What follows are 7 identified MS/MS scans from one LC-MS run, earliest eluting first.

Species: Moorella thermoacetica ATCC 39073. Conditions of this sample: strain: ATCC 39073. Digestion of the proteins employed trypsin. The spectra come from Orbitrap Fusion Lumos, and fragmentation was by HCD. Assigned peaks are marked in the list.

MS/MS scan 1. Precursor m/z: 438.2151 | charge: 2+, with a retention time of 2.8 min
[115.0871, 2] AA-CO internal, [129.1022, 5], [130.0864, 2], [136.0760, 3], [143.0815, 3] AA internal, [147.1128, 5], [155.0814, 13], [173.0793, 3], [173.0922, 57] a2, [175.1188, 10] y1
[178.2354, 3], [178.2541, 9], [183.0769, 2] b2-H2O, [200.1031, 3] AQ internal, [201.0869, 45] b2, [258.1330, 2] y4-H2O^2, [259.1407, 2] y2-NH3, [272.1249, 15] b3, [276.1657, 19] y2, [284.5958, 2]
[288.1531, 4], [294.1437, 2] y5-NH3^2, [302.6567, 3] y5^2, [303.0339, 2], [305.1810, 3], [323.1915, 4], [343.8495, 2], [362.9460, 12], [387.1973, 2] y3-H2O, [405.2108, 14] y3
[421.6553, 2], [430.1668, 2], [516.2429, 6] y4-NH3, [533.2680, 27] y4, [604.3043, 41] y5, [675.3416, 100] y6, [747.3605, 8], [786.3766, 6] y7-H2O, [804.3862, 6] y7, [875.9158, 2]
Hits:
#1 AEAAQETR (99%)
Theoretical neutral mass: 874.4145 Da | Error: +1.4 ppm | Explained intensity: 81% | Bonds covered: 7 of 7 | Stretches of unproven order: none

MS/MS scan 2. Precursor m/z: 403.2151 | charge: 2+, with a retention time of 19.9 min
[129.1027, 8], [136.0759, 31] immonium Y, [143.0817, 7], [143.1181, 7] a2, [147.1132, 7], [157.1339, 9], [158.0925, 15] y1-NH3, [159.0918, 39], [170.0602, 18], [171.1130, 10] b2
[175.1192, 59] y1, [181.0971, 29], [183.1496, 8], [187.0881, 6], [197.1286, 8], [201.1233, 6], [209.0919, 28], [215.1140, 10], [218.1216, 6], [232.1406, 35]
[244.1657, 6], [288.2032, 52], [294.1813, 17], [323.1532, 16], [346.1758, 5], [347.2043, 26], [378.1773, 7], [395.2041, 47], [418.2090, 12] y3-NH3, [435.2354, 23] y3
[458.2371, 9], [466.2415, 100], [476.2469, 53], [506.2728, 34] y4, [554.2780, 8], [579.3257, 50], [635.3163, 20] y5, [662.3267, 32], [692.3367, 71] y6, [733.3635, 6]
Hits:
#1 LGEAPYR (95%)
Theoretical neutral mass: 804.4130 Da | Error: +3.3 ppm | Explained intensity: 30% | Bonds covered: 5 of 6 | Stretches of unproven order: P5-Y6

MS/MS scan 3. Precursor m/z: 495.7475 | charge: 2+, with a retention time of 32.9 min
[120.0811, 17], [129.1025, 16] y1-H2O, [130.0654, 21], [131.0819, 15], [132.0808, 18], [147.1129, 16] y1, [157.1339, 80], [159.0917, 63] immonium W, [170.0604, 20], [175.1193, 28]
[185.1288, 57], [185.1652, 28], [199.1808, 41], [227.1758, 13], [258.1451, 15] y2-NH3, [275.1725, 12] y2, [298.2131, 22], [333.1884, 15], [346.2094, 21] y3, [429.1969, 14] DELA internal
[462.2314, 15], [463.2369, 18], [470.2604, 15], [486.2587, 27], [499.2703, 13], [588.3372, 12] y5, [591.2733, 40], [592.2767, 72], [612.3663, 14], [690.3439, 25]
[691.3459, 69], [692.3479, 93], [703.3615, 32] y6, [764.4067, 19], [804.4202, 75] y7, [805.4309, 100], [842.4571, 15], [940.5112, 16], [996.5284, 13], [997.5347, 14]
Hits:
#1 WTDELAQK (99%)
Theoretical neutral mass: 989.4818 Da | Error: -1.4 ppm | Explained intensity: 22% | Bonds covered: 6 of 7 | Stretches of unproven order: E4-L5
Apparently also in the isolation window: ALLVEETGR, 2+, precursor 494.28. Ions: y1 175.1193, b2 185.1288, b3 298.2131, y3 333.1884, y4 462.2314, y5 591.2733, y6 690.3439

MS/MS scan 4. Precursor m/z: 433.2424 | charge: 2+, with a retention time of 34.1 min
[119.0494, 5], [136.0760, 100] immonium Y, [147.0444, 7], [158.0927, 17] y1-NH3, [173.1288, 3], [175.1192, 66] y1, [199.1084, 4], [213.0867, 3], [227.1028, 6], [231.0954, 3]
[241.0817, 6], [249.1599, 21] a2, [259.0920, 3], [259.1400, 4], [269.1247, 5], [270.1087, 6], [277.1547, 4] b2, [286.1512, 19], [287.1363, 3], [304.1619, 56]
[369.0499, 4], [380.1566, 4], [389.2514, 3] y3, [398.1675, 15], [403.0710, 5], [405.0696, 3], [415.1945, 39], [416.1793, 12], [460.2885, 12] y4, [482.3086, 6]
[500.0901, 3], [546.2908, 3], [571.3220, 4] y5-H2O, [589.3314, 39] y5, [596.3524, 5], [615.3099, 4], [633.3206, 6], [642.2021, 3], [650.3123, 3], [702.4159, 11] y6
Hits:
#1 YLEAITR (99%)
Theoretical neutral mass: 864.4705 Da | Error: -0.3 ppm | Explained intensity: 53% | Bonds covered: 5 of 6 | Stretches of unproven order: I5-T6

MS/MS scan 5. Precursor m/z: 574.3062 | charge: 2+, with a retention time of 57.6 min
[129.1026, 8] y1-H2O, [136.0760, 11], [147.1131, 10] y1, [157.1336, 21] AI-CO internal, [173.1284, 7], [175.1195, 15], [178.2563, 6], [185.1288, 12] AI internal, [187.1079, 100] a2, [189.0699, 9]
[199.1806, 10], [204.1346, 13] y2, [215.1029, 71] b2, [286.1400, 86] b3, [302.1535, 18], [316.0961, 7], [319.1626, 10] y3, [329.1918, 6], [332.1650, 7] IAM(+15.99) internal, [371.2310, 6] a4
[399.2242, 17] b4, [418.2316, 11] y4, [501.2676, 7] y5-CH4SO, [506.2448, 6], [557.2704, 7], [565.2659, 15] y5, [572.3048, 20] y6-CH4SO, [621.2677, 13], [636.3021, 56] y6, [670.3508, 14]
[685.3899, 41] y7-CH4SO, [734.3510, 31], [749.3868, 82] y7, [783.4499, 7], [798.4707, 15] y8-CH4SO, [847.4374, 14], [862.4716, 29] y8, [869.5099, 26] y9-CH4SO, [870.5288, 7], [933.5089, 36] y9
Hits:
#1 DVAIIAM(+15.99)VDGK (99%)
Theoretical neutral mass: 1146.5955 Da | Error: +2.1 ppm | Explained intensity: 79% | Bonds covered: 9 of 10 | Stretches of unproven order: D1-V2

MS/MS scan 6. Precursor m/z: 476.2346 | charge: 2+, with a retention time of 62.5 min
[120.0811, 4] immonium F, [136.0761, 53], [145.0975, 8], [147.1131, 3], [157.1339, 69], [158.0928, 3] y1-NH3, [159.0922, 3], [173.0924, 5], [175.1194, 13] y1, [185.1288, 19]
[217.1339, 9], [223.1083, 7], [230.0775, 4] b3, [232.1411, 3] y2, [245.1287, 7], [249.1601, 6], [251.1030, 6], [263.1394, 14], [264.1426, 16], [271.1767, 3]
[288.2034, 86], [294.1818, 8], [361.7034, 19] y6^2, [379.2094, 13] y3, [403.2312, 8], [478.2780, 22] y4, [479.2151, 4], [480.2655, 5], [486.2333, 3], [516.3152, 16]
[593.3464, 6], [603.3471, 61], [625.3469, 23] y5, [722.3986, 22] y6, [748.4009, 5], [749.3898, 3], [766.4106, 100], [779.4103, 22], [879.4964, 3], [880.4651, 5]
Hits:
#1 GGDPFVFGR (90%)
Theoretical neutral mass: 950.4610 Da | Error: -6.7 ppm | Explained intensity: 18% | Bonds covered: 6 of 8 | Stretches of unproven order: G1-D3
Apparently also in the isolation window: ALYSLDIR, 2+, precursor 475.77. Ions: b2 185.1288, y2 288.2034, y3 403.2312, y4 516.3152, y5 603.3471, y6 766.4106, y7 879.4964

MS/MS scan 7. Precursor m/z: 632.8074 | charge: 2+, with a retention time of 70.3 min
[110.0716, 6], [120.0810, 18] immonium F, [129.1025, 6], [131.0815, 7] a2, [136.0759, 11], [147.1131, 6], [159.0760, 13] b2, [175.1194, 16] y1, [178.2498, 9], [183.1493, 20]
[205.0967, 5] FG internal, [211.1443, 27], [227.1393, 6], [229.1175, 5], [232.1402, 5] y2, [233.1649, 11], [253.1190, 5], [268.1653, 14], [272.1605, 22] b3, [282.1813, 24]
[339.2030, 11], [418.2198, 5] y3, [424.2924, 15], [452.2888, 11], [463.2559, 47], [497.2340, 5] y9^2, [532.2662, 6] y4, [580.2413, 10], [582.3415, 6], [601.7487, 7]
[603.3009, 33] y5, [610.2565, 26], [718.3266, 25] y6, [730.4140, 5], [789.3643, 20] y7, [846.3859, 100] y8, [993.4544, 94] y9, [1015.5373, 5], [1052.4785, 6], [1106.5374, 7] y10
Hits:
#1 SAIFGADANWGR (99%)
Theoretical neutral mass: 1263.5996 Da | Error: +0.5 ppm | Explained intensity: 56% | Bonds covered: 10 of 11 | Stretches of unproven order: S1-A2